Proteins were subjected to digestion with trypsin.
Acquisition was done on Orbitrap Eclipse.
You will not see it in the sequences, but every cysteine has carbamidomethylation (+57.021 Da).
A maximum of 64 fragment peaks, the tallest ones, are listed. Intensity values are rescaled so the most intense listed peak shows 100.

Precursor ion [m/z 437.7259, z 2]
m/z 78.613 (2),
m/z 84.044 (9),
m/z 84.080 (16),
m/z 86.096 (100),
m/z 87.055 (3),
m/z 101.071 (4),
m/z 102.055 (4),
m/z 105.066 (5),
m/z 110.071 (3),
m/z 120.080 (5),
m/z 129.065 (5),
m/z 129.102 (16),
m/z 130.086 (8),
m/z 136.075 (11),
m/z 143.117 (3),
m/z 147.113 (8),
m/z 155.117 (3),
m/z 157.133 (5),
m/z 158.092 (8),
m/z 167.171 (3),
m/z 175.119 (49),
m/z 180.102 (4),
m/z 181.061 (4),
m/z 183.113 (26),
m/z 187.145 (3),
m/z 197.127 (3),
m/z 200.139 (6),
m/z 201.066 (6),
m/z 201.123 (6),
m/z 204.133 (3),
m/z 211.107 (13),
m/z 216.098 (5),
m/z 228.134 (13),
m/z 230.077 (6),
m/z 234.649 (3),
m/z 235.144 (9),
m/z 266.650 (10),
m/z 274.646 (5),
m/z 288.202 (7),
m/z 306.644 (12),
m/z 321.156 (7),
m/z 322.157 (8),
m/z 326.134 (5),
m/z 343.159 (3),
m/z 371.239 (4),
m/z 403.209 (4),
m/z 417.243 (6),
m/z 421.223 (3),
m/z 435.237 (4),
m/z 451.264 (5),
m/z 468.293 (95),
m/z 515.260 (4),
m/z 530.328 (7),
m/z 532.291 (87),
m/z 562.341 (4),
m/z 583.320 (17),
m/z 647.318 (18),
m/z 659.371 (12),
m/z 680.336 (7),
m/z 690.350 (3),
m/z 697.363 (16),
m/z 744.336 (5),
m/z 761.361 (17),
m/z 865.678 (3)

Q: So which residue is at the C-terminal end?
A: Arginine [R].

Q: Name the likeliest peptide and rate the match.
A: LNDPM(ox)IR
ID confidence: very strong, 99%

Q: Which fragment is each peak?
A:
175.119,y1
288.202,y2
435.237,y3
532.291,y4
266.650,y4^2
647.318,y5
761.361,y6
228.134,b2
343.159,b3
158.092,y1-NH3
371.239,y3-CH4SO
468.293,y4-CH4SO
515.260,y4-NH3
234.649,y4-CH4SO^2
583.320,y5-CH4SO
697.363,y6-CH4SO
744.336,y6-NH3
211.107,b2-NH3
326.134,b3-NH3
200.139,a2
230.077,internal ND
86.096,L/I immonium
87.055,N immonium